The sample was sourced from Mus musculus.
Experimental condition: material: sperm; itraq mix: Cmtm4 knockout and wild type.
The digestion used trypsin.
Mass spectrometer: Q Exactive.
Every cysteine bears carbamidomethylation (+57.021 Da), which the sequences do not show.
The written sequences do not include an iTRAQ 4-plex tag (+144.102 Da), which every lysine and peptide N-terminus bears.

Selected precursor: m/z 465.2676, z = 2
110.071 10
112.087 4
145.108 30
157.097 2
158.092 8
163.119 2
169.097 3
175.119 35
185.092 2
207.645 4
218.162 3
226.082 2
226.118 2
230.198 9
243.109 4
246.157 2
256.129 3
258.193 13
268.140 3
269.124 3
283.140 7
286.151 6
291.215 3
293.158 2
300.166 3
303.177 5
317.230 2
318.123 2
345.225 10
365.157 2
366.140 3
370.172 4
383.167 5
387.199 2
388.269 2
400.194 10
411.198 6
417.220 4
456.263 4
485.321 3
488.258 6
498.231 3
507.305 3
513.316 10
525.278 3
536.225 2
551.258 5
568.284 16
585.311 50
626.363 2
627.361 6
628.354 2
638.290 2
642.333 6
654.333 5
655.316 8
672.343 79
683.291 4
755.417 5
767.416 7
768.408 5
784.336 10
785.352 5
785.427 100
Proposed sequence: LSPANQR - firm
Mods: only the fixed ones
Theoretical neutral mass: 928.5212 Da
Precursor mass error: -0.6 ppm
Intensity explained: 63%
Cleavages seen: 6 of 6
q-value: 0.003
Protein match: Transcription intermediary factor 1-beta (Trim28, Q62318)
Protein positions: 696-702
Precursor neutral mass: 928.521 Da
Assignments:
112.09 R-NH3 immonium
145.11 whole tag
157.10 int SP-CO
158.09 y1-NH3
169.10 int PA
175.12 y1
185.09 int SP
230.20 a1
243.11 int NQ
256.13 int SPA
258.19 b1
283.14 int PAN
286.15 y2-NH3
293.16 y5²⁺
303.18 y2
317.23 a2
345.23 b2
370.17 int SPAN
400.19 y3-NH3
411.20 int PANQ
417.22 y3
456.26 precursor-H2O²⁺
485.32 a4
488.26 y4
513.32 b4
568.28 y5-NH3
585.31 y5
627.36 b5
654.33 y6-H2O
655.32 y6-NH3
672.34 y6
755.42 b6